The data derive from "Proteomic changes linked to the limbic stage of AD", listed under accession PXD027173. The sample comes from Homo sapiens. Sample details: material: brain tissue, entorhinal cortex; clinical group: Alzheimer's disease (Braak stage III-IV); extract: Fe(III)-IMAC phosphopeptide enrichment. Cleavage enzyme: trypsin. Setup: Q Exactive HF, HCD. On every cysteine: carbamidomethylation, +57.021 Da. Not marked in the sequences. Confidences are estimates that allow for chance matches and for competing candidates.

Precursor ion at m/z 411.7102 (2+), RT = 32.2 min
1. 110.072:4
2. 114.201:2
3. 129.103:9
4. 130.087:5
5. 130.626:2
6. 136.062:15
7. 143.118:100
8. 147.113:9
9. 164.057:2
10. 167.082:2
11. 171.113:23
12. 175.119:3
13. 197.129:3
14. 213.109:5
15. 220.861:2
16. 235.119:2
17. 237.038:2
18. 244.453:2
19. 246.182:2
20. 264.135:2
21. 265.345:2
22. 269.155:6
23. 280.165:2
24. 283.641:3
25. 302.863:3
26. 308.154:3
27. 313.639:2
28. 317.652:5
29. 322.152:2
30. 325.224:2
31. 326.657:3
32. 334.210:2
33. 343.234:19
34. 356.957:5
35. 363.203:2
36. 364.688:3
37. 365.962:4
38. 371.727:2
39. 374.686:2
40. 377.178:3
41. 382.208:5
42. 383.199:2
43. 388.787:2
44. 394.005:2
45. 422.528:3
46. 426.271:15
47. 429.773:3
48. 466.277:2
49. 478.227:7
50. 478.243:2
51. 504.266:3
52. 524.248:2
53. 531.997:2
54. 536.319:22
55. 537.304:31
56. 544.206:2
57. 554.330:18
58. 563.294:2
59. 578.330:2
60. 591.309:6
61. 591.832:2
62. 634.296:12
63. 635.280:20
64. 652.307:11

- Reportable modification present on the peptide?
  Yes, the peptide is modified: phosphorylation on T4.

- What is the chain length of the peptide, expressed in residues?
  Residues: 7.

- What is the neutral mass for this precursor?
  Mass (neutral) 821.406 Da, computed as (m/z − 1.00728) × 2.

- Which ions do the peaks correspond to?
  y1 +K	147.113
y2 +V	246.182
y3 +P	343.234
y4 +T(ph)	524.248
y5 +Q	652.307
y5^2	326.657
y6^2 +L	383.199
b2 +GL	171.113
y1-H2O	129.103
y1-NH3	130.087
y3-H2O	325.224
y4-H3PO4	426.271
y5-H3PO4	554.330
y5-H2O	634.296
y5-NH3	635.280
y5-H2O^2	317.652
y6-H3PO4^2	334.210
y6-NH3^2	374.686
b4-H3PO4	382.208
b6-H3PO4	578.330
a2	143.118
PV internal	197.129

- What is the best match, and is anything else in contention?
  GLQT(ph)PVK (very strong)

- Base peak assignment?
  The peak at m/z 143.118 is assigned to a2, which represents the first 2 residues (GL), charge 1+, minus CO.

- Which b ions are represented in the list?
  b2.

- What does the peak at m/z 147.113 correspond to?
  The ion y1 accounts for m/z 147.113: the last residue (K), charge 1+.

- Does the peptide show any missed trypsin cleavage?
  No.